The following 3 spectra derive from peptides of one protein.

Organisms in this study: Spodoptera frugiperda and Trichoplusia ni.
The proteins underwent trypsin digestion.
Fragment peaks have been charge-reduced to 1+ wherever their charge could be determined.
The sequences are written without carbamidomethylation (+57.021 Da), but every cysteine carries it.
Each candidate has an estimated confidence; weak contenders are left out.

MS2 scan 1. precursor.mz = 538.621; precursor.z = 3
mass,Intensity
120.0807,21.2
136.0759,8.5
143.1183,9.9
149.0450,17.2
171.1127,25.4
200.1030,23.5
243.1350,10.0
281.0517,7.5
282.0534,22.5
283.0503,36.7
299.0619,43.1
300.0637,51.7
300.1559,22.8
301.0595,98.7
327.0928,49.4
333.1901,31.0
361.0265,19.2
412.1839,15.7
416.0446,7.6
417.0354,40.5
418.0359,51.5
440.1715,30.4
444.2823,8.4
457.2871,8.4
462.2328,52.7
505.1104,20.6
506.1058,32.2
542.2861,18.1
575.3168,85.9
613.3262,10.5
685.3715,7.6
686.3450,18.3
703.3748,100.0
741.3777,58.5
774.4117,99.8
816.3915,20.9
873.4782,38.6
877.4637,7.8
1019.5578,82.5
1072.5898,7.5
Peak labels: a2 = 143.1183 | b2 = 171.1127 | internal AQ = 200.1030 | internal EL = 243.1350 | b3 = 300.1559 | y3 = 333.1901 | y4 = 462.2328 | b5 = 542.2861 | y5 = 575.3168 | b6 = 613.3262 | y6-H2O = 685.3715 | y6-NH3 = 686.3450 | y6 = 703.3748 | b7 = 741.3777 | y7 = 774.4117 | y8 = 873.4782 | y10 = 1072.5898
Best hit: VAELEAQVAQLESAR
Estimated probability: 99%
Runners-up: none

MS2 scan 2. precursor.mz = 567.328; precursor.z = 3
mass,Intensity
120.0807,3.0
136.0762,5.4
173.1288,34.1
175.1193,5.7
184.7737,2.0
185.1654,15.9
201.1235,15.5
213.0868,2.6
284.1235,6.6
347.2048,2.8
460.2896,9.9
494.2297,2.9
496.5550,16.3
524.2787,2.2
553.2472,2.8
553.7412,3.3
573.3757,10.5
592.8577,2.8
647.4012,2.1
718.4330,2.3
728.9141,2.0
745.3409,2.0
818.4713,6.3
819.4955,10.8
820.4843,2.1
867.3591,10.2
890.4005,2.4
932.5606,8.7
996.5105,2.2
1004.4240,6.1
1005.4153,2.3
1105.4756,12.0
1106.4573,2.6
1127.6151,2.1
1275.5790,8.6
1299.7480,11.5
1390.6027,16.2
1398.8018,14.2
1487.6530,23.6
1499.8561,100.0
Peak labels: a2 = 173.1288 | y1 = 175.1193 | b2 = 201.1235 | y3 = 347.2048 | y4 = 460.2896 | y5 = 573.3757 | y11(2+) = 592.8577 | b10-H2O = 996.5105 | b11 = 1127.6151 | y12 = 1299.7480 | y13 = 1398.8018 | y14 = 1499.8561
Best hit: SLTVDRAPSSLLLTAR
Estimated probability: 99%
Runners-up: none

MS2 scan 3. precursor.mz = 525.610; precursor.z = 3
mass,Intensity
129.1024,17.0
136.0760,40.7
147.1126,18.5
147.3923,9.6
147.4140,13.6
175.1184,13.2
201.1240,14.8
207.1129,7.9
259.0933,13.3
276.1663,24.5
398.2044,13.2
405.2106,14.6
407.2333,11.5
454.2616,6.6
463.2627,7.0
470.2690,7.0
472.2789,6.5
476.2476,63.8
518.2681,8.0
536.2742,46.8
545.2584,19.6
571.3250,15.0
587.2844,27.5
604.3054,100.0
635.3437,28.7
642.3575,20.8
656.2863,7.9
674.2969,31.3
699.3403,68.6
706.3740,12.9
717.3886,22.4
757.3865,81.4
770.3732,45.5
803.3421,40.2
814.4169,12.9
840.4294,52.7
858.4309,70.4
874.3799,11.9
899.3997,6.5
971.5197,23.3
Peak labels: y1 = 175.1184 | y2 = 276.1663 | y3 = 405.2106 | b4 = 470.2690 | y4 = 476.2476 | b5 = 571.3250 | y5-NH3 = 587.2844 | y5 = 604.3054 | b6 = 642.3575 | y6 = 717.3886 | b7 = 757.3865 | b8-H2O = 840.4294 | b8 = 858.4309 | b9 = 971.5197
Best hit: RLEATADTLQAETR
Estimated probability: 99%
Runners-up: none

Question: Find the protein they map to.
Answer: non-specific serine/threonine protein kinase (LOC113503141, A0A7E5WKW3, Trichoplusia ni).